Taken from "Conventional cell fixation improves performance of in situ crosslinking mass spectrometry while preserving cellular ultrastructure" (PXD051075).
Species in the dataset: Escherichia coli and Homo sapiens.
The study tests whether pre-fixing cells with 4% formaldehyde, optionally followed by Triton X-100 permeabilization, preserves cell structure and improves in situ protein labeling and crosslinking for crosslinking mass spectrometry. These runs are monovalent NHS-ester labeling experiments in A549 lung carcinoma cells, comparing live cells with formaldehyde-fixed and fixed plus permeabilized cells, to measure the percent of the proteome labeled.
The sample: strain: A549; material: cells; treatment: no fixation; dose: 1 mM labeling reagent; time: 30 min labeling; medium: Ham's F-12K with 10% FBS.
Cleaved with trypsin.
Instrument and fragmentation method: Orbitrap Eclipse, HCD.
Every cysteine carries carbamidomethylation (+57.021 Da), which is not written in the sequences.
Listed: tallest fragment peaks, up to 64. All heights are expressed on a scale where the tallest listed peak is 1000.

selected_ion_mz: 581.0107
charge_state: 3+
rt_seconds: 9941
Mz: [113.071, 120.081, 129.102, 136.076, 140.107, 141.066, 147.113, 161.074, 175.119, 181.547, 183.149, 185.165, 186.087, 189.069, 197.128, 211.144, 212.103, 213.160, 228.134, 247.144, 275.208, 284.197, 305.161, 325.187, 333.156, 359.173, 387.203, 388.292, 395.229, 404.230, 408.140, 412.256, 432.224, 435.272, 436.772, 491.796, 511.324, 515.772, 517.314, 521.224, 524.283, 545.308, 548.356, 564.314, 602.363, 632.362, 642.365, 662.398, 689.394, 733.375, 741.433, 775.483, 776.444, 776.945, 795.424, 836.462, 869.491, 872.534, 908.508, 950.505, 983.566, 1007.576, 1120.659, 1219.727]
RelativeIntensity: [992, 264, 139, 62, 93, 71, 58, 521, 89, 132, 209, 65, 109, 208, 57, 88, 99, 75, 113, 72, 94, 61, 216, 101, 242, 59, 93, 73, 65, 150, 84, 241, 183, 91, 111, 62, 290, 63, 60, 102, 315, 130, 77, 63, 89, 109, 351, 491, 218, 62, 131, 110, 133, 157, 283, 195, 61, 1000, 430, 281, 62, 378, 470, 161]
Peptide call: VQK[Propionyl]VMVQPINLIFR (prob. 0.90)
Modified residues: propionylation on K3; Calculated mass: 1740.0120 Da; Error: -1.0 ppm; Share of listed intensity explained: 33%; Backbone bonds with an ion: 11 of 13; Organism: Homo sapiens; Observed mass: 1740.010 Da
Marked peaks: 175.119 y1, 435.272 y3, 548.356 y4, 662.398 y5, 775.483 y6, 872.534 y7, 436.772 y7 2+, 228.134 b2, 412.256 b3, 511.324 b4, 642.365 b5, 741.433 b6, 869.491 b7, 305.161 y2-NH3, 983.566 y8-NH3, 395.229 b3-NH3, 325.187 internal VQP, 359.173 internal MVQ, 120.081 imm(F)